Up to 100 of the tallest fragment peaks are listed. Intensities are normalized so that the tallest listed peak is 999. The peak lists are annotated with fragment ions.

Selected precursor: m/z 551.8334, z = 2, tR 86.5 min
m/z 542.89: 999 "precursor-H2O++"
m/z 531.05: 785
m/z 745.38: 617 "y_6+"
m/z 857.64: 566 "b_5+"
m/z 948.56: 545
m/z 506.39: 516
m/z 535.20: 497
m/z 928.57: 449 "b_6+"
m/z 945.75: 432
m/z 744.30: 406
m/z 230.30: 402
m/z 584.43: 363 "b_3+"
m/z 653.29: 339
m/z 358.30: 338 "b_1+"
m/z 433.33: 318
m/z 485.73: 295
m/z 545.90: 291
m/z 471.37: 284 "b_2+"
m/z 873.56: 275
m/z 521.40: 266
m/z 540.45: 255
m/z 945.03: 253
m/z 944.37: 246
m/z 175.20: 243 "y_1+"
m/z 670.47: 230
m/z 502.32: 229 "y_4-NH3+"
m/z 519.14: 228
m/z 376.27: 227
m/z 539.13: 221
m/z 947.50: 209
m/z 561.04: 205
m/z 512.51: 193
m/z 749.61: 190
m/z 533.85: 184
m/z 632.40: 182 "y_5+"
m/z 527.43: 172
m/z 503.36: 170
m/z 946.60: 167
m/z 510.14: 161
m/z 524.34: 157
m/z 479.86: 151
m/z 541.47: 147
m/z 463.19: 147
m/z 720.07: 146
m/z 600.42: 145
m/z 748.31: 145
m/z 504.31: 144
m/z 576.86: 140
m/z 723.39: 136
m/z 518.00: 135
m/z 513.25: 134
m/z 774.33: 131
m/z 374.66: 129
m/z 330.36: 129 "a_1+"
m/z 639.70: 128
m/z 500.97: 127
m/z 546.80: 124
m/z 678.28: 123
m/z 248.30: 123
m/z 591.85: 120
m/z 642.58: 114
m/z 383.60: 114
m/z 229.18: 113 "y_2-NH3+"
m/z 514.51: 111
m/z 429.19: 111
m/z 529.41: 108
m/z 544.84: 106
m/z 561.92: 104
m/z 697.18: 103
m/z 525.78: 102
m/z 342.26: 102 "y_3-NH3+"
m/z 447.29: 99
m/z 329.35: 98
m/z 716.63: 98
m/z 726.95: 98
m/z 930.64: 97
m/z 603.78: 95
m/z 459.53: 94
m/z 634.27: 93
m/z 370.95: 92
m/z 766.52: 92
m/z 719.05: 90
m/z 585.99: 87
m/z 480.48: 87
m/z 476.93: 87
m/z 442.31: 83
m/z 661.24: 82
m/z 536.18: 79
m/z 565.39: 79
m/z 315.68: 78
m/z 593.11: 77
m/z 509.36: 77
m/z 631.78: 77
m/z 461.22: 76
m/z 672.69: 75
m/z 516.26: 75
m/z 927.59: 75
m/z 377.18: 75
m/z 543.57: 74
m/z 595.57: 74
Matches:
* [+229.1629]-QLLC[+57.0215]LAR, near certain
Modified residues: a TMT 6/10/11-plex tag on the N-terminus and carbamidomethylation on C4
Formula: C45[13C]4H88N13[15N]O12S
Precursor error: -0.8 ppm
Matched intensity: 24%
Bonds covered: 5 of 6
From protein: Multidrug resistance-associated protein (PAPYR_4396, A0ABQ8UQM7)
Residues: 1364-1370
Measured neutral mass: 1101.652 Da
Residues whose order the peaks leave open: C4-L5

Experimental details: The sample was taken from Paratrimastix pyriformis. Sample conditions: material: cells; tmt channels: differential centrifugation subcellular fractions (LOPIT). Proteolytic enzyme: trypsin. Instrument used: Orbitrap Fusion. Fragmentation used: CID. Expect fragment mass errors of up to 0.5 m/z.